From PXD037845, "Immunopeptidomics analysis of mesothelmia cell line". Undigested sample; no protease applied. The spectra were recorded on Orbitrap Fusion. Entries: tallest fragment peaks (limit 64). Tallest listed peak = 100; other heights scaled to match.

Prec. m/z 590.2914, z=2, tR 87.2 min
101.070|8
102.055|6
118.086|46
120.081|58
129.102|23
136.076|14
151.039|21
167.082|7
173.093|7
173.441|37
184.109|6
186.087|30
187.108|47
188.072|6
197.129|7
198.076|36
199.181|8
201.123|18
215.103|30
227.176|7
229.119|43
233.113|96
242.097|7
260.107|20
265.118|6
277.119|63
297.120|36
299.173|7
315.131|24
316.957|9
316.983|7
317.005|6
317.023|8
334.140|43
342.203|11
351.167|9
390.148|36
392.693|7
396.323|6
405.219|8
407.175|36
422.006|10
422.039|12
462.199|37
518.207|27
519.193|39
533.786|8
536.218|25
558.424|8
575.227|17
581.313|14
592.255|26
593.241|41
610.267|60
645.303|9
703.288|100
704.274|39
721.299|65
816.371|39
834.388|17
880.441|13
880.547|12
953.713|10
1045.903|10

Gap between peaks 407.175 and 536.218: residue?
The spacing comes out at 129.043. That corresponds to glutamate (E), residue mass 129.043.

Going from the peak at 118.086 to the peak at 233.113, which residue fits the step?
The distance between the peaks is 115.027, which fits the residue mass of aspartate (D), 115.027.

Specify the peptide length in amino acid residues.
Peptide length = 10 residues.

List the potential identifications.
{"QMFEGQILDV": 0.99}

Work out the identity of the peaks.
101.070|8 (a1)
102.055|6 (Imm-E)
118.086|46 (y1)
120.081|58 (Imm-F)
129.102|23 (?)
136.076|14 (?)
151.039|21 (?)
167.082|7 (?)
173.093|7 (?)
173.441|37 (?)
184.109|6 (?)
186.087|30 (GQ internal)
187.108|47 (?)
188.072|6 (?)
197.129|7 (?)
198.076|36 (?)
199.181|8 (IL-CO internal)
201.123|18 (LD-CO internal)
215.103|30 (y2-H2O)
227.176|7 (IL internal)
229.119|43 (LD internal)
233.113|96 (y2)
242.097|7 (b2-H2O)
260.107|20 (b2)
265.118|6 (?)
277.119|63 (FE internal)
297.120|36 (EGQ-H2O internal)
299.173|7 (GQI internal)
315.131|24 (EGQ internal)
316.957|9 (?)
316.983|7 (?)
317.005|6 (?)
317.023|8 (?)
334.140|43 (FEG internal)
342.203|11 (ILD internal)
351.167|9 (?)
390.148|36 (b3-NH3)
392.693|7 (?)
396.323|6 (?)
405.219|8 (?)
407.175|36 (b3)
422.006|10 (?)
422.039|12 (?)
462.199|37 (FEGQ internal)
518.207|27 (b4-H2O)
519.193|39 (b4-NH3)
533.786|8 (?)
536.218|25 (b4)
558.424|8 (?)
575.227|17 (b5-H2O)
581.313|14 (?)
592.255|26 (?)
593.241|41 (b5)
610.267|60 (?)
645.303|9 (?)
703.288|100 (b6-H2O)
704.274|39 (b6-NH3)
721.299|65 (b6)
816.371|39 (b7-H2O)
834.388|17 (b7)
880.441|13 (?)
880.547|12 (?)
953.713|10 (?)
1045.903|10 (?)

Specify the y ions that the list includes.
y1 and y2.

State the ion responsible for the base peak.
The ion b6-H2O accounts for m/z 703.288: the first 6 residues (QMFEGQ), charge 1+ after loss of water.

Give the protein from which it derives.
Beta/gamma crystallin domain-containing protein 2 (CRYBG2, Q8N1P7), residues 1622 to 1631.

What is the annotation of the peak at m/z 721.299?
It is b6 at m/z 721.299: the first 6 residues (QMFEGQ), charge 1+.